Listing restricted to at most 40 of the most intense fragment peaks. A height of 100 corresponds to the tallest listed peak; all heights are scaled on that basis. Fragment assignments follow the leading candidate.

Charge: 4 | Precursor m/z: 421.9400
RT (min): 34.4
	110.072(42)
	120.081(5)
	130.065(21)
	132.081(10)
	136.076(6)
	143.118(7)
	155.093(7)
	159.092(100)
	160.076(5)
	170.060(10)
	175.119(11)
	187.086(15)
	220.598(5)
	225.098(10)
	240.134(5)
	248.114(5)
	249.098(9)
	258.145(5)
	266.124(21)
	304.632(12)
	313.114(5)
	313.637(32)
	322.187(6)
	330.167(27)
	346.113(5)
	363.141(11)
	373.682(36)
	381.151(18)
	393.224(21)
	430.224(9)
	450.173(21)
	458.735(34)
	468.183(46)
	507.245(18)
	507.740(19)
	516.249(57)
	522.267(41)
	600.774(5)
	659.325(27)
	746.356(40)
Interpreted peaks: imm W (159.092), y9++ (516.249), b4 (468.183), imm H (110.072), y4 (522.267), y6 (746.356), y6++ (373.682), y8++ (458.735), y5 (659.325), y5++ (330.167), b2 (266.124), b4-H2O (450.173), y3 (393.224), y9-NH3++ (507.740), y9-H2O++ (507.245), b3 (381.151), b3-H2O (363.141), y1 (175.119), int SH (225.098), b2-NH3 (249.098), y7++ (430.224), y2 (322.187), int GLS (258.145), int GLS-H2O (240.134), b2-H2O (248.114), imm F (120.081), y10-NH3++ (600.774)
Proposed peptide: HQDSWN[Deamidated]GLSHEAFR
Estimated confidence: 0.99
Alternatives: -
Formula: C73H101N23O24; Theoretical neutral mass: 1683.7390 Da; Error: -4.8 ppm; Cleavages seen: 12 of 13; Source protein: Stress-70 protein, mitochondrial (HSPA9, P38646); Precursor neutral mass: 1683.731 Da; Residues whose order the peaks leave open: H1-Q2

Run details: Sample from Homo sapiens. The protein sample was treated with trypsin for digestion. Fragmented by HCD.